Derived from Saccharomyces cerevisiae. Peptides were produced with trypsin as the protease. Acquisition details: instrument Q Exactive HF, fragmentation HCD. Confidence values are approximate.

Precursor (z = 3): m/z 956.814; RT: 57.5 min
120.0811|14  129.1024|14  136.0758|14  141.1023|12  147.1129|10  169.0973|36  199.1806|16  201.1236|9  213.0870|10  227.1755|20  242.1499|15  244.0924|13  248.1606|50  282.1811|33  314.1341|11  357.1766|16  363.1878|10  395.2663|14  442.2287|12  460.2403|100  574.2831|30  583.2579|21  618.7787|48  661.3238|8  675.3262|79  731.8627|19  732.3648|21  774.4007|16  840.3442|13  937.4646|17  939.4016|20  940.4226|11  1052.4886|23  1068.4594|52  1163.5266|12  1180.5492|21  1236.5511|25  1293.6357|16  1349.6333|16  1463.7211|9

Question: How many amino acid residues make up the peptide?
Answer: It contains 27 residues.

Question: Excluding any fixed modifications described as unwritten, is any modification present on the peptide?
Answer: No.

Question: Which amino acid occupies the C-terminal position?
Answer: That is lysine (K).

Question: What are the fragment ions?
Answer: 147.1129: y1+ +K; 248.1606: y2+ +T; 363.1878: y3+ +D; 460.2403: y4+ +P; 574.2831: y5+ +N; 675.3262: y6+ +T; 774.4007: y7+ +V; 937.4646: y8+ +Y; 1052.4886: y9+ +D; 1180.5492: y10+ +Q; 1293.6357: y11+ +L; 840.3442: b9+; 1068.4594: b11+ +VE; 583.2579: b12++ +P; 1236.5511: b13+ +A; 618.7787: b13++; 1349.6333: b14+ +L; 731.8627: b15++ +L; 129.1024: y1-H2O+; 442.2287: y4-H2O+; 1163.5266: y10-NH3+; 141.1023: PA-CO internal; 169.0973: PA internal; 199.1806: LL-CO internal; 201.1236: VT internal; 213.0870: PD internal; 227.1755: LL internal; 242.1499: LQ internal; 244.0924: QD internal; 282.1811: PAL internal; 314.1341: PDT internal; 357.1766: LQD internal; 395.2663: PALL internal; 136.0758: immonium Y; 732.3648: b15++ isotope

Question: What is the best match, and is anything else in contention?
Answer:
* SASGVHDGEVEPALLLLQDYVTNPDTK: 99%

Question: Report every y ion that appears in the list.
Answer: y1, y2, y3, y4, y5, y6, y7, y8, y9, y10 and y11.

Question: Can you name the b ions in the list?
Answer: b9, b11, b12, b13, b14 and b15.

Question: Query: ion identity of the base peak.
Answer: Assignment for m/z 460.2403: y4+, i.e. the last 4 residues (PDTK), charge 1+.